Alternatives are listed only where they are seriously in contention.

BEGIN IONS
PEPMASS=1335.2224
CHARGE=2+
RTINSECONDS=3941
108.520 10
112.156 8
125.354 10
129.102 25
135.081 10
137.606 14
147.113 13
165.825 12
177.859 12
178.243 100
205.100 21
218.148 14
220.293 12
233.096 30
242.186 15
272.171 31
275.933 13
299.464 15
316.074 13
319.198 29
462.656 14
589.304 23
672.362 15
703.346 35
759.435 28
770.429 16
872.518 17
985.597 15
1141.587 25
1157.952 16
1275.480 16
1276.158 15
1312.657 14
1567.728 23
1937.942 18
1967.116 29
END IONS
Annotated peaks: y1 (147.113) | y2 (218.148) | y3 (319.198) | y7 (759.435) | y8 (872.518) | y9 (985.597) | y18 (1967.116) | b2 (233.096) | b5 (589.304) | b6 (703.346) | b10 (1141.587) | y1-H2O (129.102) | a2 (205.100)
What it could be: {"TMLKDNPELVEEITALIQQAITAK": "good"}
Calculated mass: 2668.4357 Da
Mass error: -2.0 ppm
Bonds covered: 10 of 23
Source protein: Protein RecA (recA, A0A2G9IEI4)
Species: Prevotella intermedia
Order taken from the database: T1-M2, L3-D5, P7-V10, E11-A15, Q18-I21

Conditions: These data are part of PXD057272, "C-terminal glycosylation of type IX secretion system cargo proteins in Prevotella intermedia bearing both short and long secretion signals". Sampled organism(s): Prevotella intermedia ATCC 25611 = DSM 20706. Sample conditions: strain: ATCC 25611; medium: brain-heart infusion and tryptic soy broth with hemin, vitamin K and cysteine; time: 24 h growth. Protease: trypsin. Instrument for these spectra: Orbitrap Fusion Lumos.